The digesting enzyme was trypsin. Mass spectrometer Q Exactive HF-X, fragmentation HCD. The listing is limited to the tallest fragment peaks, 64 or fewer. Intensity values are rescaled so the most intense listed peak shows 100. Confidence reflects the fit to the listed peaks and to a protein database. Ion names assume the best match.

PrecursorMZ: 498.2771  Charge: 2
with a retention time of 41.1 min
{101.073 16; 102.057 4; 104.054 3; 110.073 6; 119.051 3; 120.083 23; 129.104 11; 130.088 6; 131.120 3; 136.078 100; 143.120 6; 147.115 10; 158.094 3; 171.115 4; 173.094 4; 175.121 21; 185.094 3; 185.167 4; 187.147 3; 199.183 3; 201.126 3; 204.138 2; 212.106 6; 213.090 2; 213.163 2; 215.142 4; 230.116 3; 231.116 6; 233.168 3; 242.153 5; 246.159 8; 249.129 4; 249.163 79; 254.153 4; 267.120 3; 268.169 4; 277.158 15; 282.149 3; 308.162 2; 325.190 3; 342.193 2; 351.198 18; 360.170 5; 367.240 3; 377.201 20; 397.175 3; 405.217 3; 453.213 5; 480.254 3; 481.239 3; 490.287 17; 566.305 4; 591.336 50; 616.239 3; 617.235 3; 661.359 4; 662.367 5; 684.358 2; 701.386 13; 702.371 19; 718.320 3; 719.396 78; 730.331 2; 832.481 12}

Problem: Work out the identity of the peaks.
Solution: 175.121 -> y1 +R; 246.159 -> y2 +A; 377.201 -> y3 +M; 490.287 -> y4 +I; 591.336 -> y5 +T; 719.396 -> y6 +Q; 832.481 -> y7 +L; 277.158 -> b2 +YL; 405.217 -> b3 +Q; 158.094 -> y1-NH3; 701.386 -> y6-H2O; 702.371 -> y6-NH3; 351.198 -> y6-H2O++; 249.163 -> a2; 187.147 -> internal-TI-CO; 212.106 -> internal-QT-H2O; 215.142 -> internal-TI; 230.116 -> internal-QT; 242.153 -> internal-LQ; 101.073 -> imm(Q); 104.054 -> imm(M); 136.078 -> imm(Y)

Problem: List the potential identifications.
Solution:
1. YLQTIMAR (99%)

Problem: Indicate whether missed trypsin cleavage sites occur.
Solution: No missed cleavages.

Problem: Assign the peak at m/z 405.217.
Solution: Peak m/z 405.217 -> b3: the first 3 residues (YLQ), charge 1+.

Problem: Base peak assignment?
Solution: Peak at m/z 136.078, assigned imm(Y): the immonium ion of tyrosine.